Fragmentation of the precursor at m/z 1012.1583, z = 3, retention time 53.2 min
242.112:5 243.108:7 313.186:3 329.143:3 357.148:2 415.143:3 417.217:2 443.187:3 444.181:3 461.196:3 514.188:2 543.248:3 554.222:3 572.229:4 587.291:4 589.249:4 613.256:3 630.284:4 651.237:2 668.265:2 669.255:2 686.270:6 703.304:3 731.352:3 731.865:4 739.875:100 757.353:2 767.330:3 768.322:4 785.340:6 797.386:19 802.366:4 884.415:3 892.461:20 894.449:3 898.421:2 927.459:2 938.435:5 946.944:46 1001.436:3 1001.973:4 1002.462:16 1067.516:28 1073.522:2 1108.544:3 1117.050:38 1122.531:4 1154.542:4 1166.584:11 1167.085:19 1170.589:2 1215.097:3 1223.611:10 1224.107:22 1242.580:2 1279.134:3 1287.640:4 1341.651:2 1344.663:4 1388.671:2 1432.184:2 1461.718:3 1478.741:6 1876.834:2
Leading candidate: ATSSNQNVVLQPSDDPARFDSFQIGNAR, 0.90
Calculated monoisotopic mass: 3033.4540 Da; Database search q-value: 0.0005; Neutral mass: 3033.453 Da; Termini: one end was not made by the enzyme; Residues the ladder does not order: A1-S4, L10-Q11, S13-D14, P16-R18, F19-D20, S21-I24, G25-R28
Peak labels: y4 417.217, y8 892.461, y10 1154.542, y13 1478.741, y13 2+ 739.875, y14 2+ 797.386, y16 2+ 898.421, y17 2+ 946.944, y19 2+ 1067.516, y20 2+ 1117.050, y21 2+ 1166.584, y22 2+ 1223.611, y23 2+ 1287.640, y24 2+ 1344.663, b5 461.196, b6 589.249, b7 703.304, b8 802.366, y13-NH3 1461.718, y13-NH3 2+ 731.352, y17-NH3 2+ 938.435, y18-H2O 2+ 1001.973, y18-NH3 2+ 1002.462, y20-NH3 2+ 1108.544, y22-NH3 2+ 1215.097, y23-NH3 2+ 1279.134, b3-H2O 242.112, b4-H2O 329.143, b5-H2O 443.187, b6-NH3 572.229, b7-NH3 686.270, b8-NH3 785.340, b9-NH3 884.415, internal NQ 243.108, internal NVV 313.186, internal NQN 357.148, internal PSDD 415.143, internal SNQN 444.181, internal PARFD 587.291, y21 2+ iso1 1167.085, y22 2+ iso1 1224.107

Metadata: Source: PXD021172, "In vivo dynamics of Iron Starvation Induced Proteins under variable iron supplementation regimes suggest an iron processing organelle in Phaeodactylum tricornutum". The sample under study is from Phaeodactylum tricornutum. Experimental condition: material: cells. Peptides were produced with trypsin as the protease. For these measurements the instrument was Q Exactive Plus.